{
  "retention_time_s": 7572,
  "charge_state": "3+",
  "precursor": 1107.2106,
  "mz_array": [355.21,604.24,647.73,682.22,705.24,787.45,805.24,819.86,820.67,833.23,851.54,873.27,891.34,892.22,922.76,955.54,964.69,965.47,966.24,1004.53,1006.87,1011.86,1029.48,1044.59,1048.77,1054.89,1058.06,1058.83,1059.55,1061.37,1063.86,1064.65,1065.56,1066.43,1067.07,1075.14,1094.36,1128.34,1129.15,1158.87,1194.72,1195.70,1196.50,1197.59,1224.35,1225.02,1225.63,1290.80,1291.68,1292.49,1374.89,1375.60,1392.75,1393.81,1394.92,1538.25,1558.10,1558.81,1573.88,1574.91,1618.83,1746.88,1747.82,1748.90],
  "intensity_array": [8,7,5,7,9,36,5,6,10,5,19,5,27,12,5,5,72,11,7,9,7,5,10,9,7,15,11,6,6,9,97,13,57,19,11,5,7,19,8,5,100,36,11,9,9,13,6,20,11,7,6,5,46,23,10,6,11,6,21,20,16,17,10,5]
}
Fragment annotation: 604.24 [y5], 787.45 [y15++ or b5-H2O], 851.54 [y16++], 922.76 [b14++], 955.54 [y18-H2O++], 964.69 [y18++], 1004.53 [y9], 1063.86 [y20++], 1065.56 [b7], 1066.43 [b7 iso1], 1128.34 [y21++], 1158.87 [b19++], 1194.72 [b8], 1195.70 [b8 iso1], 1290.80 [y12], 1375.60 [b10-NH3], 1392.75 [b10], 1393.81 [b10 iso1], 1573.88 [y15], 1574.91 [y15 iso1], 1618.83 [b12], 1746.88 [b13], 1747.82 [b13 iso1]
Peptide matches:
* (+229.16)-MNSQDFIEPTPEQPSVGQTIADTC(+57.02)VVAR (confidence 90%)
PTMs: a TMT 6/10/11-plex tag on the N-terminus and carbamidomethylation on C24
Calculated mass: 3318.6063 Da
Bonds covered: 9 of 27
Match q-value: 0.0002
From protein: NADH:flavin oxidoreductase (PAPYR_2387, A0ABQ8UQ89)
Protein's organism: Paratrimastix pyriformis
Neutral mass: 3318.610 Da

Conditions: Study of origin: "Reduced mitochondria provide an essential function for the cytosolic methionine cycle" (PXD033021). The analysed material came from Paratrimastix pyriformis. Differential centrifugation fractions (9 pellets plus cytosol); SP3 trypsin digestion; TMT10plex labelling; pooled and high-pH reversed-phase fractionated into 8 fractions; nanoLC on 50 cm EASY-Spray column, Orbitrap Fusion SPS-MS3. Experimental condition: material: cells; tmt channels: differential centrifugation subcellular fractions (LOPIT). The enzyme used for digestion was trypsin. The instrument was Orbitrap Fusion, and the fragmentation method was CID. MS2 resolution: low (0.5 m/z tolerance).